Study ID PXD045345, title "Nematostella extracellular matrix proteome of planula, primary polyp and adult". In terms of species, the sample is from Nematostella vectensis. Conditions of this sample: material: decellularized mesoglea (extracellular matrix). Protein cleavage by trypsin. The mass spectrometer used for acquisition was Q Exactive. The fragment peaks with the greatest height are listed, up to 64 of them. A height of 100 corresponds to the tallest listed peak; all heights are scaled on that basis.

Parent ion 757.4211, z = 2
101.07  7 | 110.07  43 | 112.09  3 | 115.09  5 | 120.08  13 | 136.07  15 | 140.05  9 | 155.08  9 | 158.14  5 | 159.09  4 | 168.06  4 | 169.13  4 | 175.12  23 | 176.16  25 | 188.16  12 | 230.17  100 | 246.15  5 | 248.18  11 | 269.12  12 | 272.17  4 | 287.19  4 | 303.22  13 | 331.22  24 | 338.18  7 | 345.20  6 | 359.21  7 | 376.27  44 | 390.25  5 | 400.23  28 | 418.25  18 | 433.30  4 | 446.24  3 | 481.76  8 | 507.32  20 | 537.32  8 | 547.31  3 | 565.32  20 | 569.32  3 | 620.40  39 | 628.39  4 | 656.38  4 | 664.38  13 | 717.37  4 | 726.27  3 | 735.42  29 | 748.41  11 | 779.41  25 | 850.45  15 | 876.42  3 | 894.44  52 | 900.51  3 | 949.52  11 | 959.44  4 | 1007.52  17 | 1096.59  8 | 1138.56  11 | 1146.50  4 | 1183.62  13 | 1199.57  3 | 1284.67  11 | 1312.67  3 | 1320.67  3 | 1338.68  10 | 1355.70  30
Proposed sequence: [TMT6plex]-TSFVDDIMK[TMT6plex] - firm, 99%
PTMs: a TMT 6/10/11-plex tag on the N-terminus and a TMT 6/10/11-plex tag on K9
Molecular formula: C62[13C]8H114N12[15N]2O20S
Explained intensity: 60%
Bonds covered: 8 of 8
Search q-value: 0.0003
Protein match: Serine-protein kinase ATM (NEMVEDRAFT_v1g171012, A7SIS1)
Location: 1159-1167
Observed mass: 1512.828 Da
Peak assignments:
120.08	immonium F
230.17	intact tag
303.22	a(1)
331.22	b(1)
359.21	y(4)-18^2+
376.27	y(1)
390.25	a(2)
418.25	b(2)
507.32	y(2)
537.32	a(3)
547.31	b(3)-18
565.32	b(3)
620.40	y(3)
664.38	b(4)
735.42	y(4)
748.41	p-18^2+
779.41	b(5)
850.45	y(5)
876.42	b(6)-18
894.44	b(6)
949.52	y(6)
1007.52	b(7)
1096.59	y(7)
1138.56	b(8)
1183.62	y(8)